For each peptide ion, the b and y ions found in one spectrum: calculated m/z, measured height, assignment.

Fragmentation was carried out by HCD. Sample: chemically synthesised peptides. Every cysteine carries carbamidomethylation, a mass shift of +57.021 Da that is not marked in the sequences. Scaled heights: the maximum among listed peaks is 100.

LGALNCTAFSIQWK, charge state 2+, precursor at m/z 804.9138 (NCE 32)
- 147.1128 (13) y1+;
- 171.1128 (52) b2+;
- 242.1499 (100) b3+;
- 333.1921 (43) y2+;
- 355.2340 (5) b4+;
- 461.2507 (30) y3+;
- 469.2769 (12) b5+;
- 570.7789 (1) y9++;
- 574.3348 (15) y4+;
- 627.8004 (1) y10++;
- 629.3076 (3) b6+;
- 661.3668 (37) y5+;
- 730.3552 (1) b7+;
- 801.3923 (2) b8+;
- 808.4352 (33) y6+;
- 879.4723 (31) y7+;
- 948.4608 (1) b9+;
- 980.5200 (35) y8+;
- 1035.4928 (1) b10+;
- 1140.5507 (25) y9+;
- 1254.5936 (33) y10+;
- 1367.6776 (4) y11+;
- 1495.7362 (2) y13+

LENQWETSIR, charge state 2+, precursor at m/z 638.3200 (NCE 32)
- 175.1190 (35) y1+;
- 243.1339 (40) b2+;
- 288.2030 (9) y2+;
- 357.1768 (11) b3+;
- 375.2350 (15) y3+;
- 460.2352 (2) y7++;
- 476.2827 (44) y4+;
- 485.2354 (9) b4+;
- 517.2567 (4) y8++;
- 605.3253 (71) y5+;
- 671.3148 (4) b5+;
- 791.4046 (100) y6+;
- 919.4632 (28) y7+;
- 1033.5061 (68) y8+;
- 1162.5487 (11) y9+

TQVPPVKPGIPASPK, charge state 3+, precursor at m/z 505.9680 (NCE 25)
- 147.1128 (1) y1+;
- 230.1135 (36) b2+;
- 244.1656 (1) y2+;
- 250.1474 (1) y5++;
- 329.1819 (14) b3+;
- 331.1976 (1) y3+;
- 383.7265 (3) y8++;
- 426.2347 (1) b4+;
- 447.7740 (1) y9++;
- 499.2875 (3) y5+;
- 509.3082 (1) b10++;
- 523.2875 (1) b5+;
- 545.8346 (4) y11++;
- 594.3610 (100) y12++;
- 622.3559 (1) b6+;
- 643.8952 (33) y13++;
- 707.9245 (1) y14++;
- 766.4457 (4) y8+;
- 894.5407 (1) y9+;
- 993.6091 (1) y10+;
- 1090.6619 (2) y11+

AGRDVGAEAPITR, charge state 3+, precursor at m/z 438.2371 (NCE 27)
- 129.0659 (2) b2+;
- 175.1190 (4) y1+;
- 243.6554 (55) y4++;
- 276.1666 (8) y2+;
- 278.6455 (1) b6++;
- 279.1739 (6) y5++;
- 285.1670 (1) b3+;
- 314.1641 (4) b7++;
- 378.6854 (15) b8++;
- 389.2507 (12) y3+;
- 400.1939 (4) b4+;
- 414.2039 (4) b9++;
- 462.7303 (1) b10++;
- 486.3035 (100) y4+;
- 499.2623 (5) b5+;
- 556.2838 (33) b6+;
- 557.3406 (19) y5+;
- 569.7962 (1) b12++;
- 592.8228 (1) y11++;
- 621.3335 (1) y12++;
- 627.3209 (28) b7+;
- 686.3832 (9) y6+;
- 756.3635 (42) b8+;
- 814.4418 (1) y8+;
- 827.4006 (15) b9+

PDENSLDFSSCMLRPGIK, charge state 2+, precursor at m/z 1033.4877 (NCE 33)
- 147.1128 (12) y1+;
- 213.0870 (49) b2+;
- 342.1296 (48) b3+;
- 414.2711 (64) y4+;
- 456.1725 (46) b4+;
- 543.2045 (29) b5+;
- 570.3722 (32) y5+;
- 656.2886 (8) b6+;
- 683.4563 (12) y6+;
- 762.3891 (9) y13++;
- 771.3156 (46) b7+;
- 814.4968 (20) y7+;
- 927.4479 (28) y16++;
- 974.5274 (28) y8+;
- 984.9613 (12) y17++;
- 1061.5594 (59) y9+;
- 1148.5914 (87) y10+;
- 1295.6599 (100) y11+;
- 1410.6868 (75) y12+;
- 1523.7709 (12) y13+;
- 1610.8029 (10) y14+

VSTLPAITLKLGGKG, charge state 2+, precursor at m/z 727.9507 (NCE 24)
- 187.1077 (3) b2+;
- 204.1343 (1) y2+;
- 261.1557 (2) y3+;
- 288.1554 (19) b3+;
- 318.1772 (3) y4+;
- 401.2395 (18) b4+;
- 431.2613 (3) y5+;
- 498.2922 (1) b5+;
- 527.8346 (45) y11++;
- 559.3562 (3) y6+;
- 569.3293 (2) b6+;
- 584.3766 (11) y12++;
- 626.3872 (3) b13++;
- 634.9005 (12) y13++;
- 672.4403 (4) y7+;
- 678.4165 (10) y14++;
- 682.4134 (3) b7+;
- 690.4347 (6) b14++;
- 773.4880 (13) y8+;
- 886.5720 (5) y9+;
- 957.6091 (5) y10+;
- 1054.6619 (100) y11+;
- 1137.7241 (2) b11+;
- 1167.7460 (2) y12+;
- 1194.7456 (1) b12+;
- 1251.7671 (1) b13+;
- 1268.7937 (2) y13+;
- 1355.8257 (1) y14+

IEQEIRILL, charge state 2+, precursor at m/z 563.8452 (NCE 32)
- 132.1019 (9) y1+;
- 243.1339 (27) b2+;
- 245.1860 (7) y2+;
- 371.1925 (5) b3+;
- 385.2138 (17) b6++;
- 441.7558 (2) b7++;
- 442.7818 (2) y7++;
- 500.2351 (4) b4+;
- 514.3712 (16) y4+;
- 627.4552 (31) y5+;
- 756.4978 (38) y6+;
- 769.4203 (20) b6+;
- 882.5043 (20) b7+;
- 884.5564 (100) y7+;
- 995.5884 (13) b8+;
- 1013.5990 (42) y8+

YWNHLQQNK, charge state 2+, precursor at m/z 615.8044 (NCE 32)
- 147.1128 (39) y1+;
- 261.1557 (47) y2+;
- 301.1295 (14) b4++;
- 350.1499 (52) b2+;
- 384.2116 (18) y6++;
- 389.2143 (19) y3+;
- 441.2330 (44) y7++;
- 464.1928 (18) b3+;
- 517.2729 (34) y4+;
- 534.2727 (43) y8++;
- 601.2518 (29) b4+;
- 630.3569 (64) y5+;
- 714.3358 (42) b5+;
- 767.4158 (65) y6+;
- 842.3944 (37) b6+;
- 881.4588 (100) y7+;
- 970.4530 (16) b7+;
- 1067.5381 (10) y8+;
- 1084.4958 (12) b8+

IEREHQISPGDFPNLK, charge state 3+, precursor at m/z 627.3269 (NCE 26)
- 147.1128 (5) y1+;
- 243.1339 (1) b2+;
- 260.1969 (3) y2+;
- 333.1719 (3) b5++;
- 397.2012 (100) b6++;
- 444.2347 (51) y8++;
- 453.7432 (65) b7++;
- 471.2926 (13) y4+;
- 487.7507 (15) y9++;
- 497.2592 (100) b8++;
- 528.2776 (2) b4+;
- 545.7856 (3) b9++;
- 574.2964 (2) b10++;
- 608.3220 (3) y11++;
- 618.3610 (20) y5+;
- 631.8098 (15) b11++;
- 665.3365 (26) b5+;
- 705.3441 (7) b12++;
- 733.3879 (4) y6+;
- 790.4094 (14) y7+;
- 793.3951 (17) b6+;
- 810.8919 (6) b14++;
- 819.4233 (2) y14++;
- 867.4339 (3) b15++;
- 883.9446 (2) y15++;
- 887.4622 (93) y8+;
- 906.4792 (13) b7+;
- 974.4942 (54) y9+;
- 993.5112 (17) b8+;
- 1087.5782 (11) y10+

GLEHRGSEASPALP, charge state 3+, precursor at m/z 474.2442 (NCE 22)
- 116.0706 (50) y1+;
- 171.1128 (1) b2+;
- 229.1547 (3) y2+;
- 300.1918 (1) y3+;
- 433.7094 (1) b8++;
- 437.2143 (1) b4+;
- 512.7440 (8) b10++;
- 561.2703 (5) b11++;
- 593.3154 (1) b5+;
- 596.7889 (100) b12++;
- 653.3309 (51) b13++;
- 937.4486 (1) b9+;
- 1024.4806 (2) b10+;
- 1192.5706 (3) b12+